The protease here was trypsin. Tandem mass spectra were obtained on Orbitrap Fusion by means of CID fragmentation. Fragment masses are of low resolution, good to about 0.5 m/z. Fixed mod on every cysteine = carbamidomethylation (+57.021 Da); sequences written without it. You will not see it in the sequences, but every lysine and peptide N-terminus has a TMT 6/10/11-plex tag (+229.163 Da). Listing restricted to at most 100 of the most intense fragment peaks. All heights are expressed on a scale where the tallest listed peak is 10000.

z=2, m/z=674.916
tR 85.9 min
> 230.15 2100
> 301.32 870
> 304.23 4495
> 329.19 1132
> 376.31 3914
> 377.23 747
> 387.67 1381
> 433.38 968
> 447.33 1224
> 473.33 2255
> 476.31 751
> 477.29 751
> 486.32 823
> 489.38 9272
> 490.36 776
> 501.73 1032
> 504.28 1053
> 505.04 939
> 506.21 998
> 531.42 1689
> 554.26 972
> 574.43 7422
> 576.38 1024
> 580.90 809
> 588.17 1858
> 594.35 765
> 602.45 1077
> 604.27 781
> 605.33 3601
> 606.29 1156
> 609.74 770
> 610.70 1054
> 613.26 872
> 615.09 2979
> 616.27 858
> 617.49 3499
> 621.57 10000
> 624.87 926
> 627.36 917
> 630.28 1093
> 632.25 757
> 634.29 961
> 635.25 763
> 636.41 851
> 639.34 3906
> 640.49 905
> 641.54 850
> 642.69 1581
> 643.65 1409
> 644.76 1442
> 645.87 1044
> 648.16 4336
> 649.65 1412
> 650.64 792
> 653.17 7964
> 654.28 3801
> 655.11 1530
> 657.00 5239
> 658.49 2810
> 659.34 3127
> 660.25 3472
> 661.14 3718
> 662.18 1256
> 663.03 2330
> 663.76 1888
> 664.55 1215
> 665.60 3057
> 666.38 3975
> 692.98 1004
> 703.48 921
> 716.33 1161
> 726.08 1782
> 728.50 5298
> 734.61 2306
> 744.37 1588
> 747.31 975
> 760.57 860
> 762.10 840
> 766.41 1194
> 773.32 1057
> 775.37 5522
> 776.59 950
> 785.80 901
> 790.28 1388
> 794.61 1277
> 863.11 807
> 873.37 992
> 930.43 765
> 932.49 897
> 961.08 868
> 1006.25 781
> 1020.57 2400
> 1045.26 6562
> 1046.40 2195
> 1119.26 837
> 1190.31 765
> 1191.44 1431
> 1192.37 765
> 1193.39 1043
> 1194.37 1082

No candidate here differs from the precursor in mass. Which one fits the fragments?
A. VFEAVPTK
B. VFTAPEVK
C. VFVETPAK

A
Per candidate, the matched b and y ions number 10 for A, 7 for B and 8 for C.

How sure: secure, 98%
Fragment matches: 376.31 [y1 +K]; 477.29 [y2 +T]; 574.43 [y3 +P]; 744.37 [y5 +AV]; 873.37 [y6 +E]; 1020.57 [y7 +F]; 329.19 [b1 +V]; 476.31 [b2 +F]; 605.33 [b3 +E]; 775.37 [b5 +AV]; 301.32 [a1]; 665.60 [prec-H2O++]; 377.23 [y1 isotope]; 606.29 [b3 isotope]